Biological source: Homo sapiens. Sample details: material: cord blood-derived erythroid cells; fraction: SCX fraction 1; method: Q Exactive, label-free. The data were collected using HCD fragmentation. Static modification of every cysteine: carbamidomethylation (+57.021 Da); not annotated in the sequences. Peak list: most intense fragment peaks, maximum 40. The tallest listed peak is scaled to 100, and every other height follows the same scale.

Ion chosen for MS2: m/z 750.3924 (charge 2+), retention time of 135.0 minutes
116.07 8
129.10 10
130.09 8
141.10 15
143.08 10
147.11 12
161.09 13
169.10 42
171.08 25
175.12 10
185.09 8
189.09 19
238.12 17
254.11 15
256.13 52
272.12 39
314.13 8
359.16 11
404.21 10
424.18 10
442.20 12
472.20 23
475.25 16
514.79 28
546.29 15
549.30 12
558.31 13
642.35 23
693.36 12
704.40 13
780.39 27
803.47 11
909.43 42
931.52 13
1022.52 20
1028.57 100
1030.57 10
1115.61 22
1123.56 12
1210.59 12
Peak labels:
* 175.12 = y1
* 704.40 = y6
* 803.47 = y7
* 931.52 = y9
* 1028.57 = y10
* 514.79 = y10 2+
* 1115.61 = y11
* 558.31 = y11 2+
* 642.35 = y13 2+
* 314.13 = b3
* 472.20 = b5
* 549.30 = y11-H2O 2+
* 189.09 = a2
* 238.12 = internal PAS-H2O
* 256.13 = internal PAS
Suggested sequence: TDPASPGAVETSVLR
Confidence: 0.99
Competing matches: none in contention
Modified residues: none
Monoisotopic mass: 1498.7627 Da
Mass error: +5.0 ppm
Bonds covered: 8 of 14
From protein: Eosinophil peroxidase (EPX, P11678)
Protein's organism: Homo sapiens
Observed mass: 1498.770 Da
Order taken from the database: T1-D2, G7-A8, E10-L14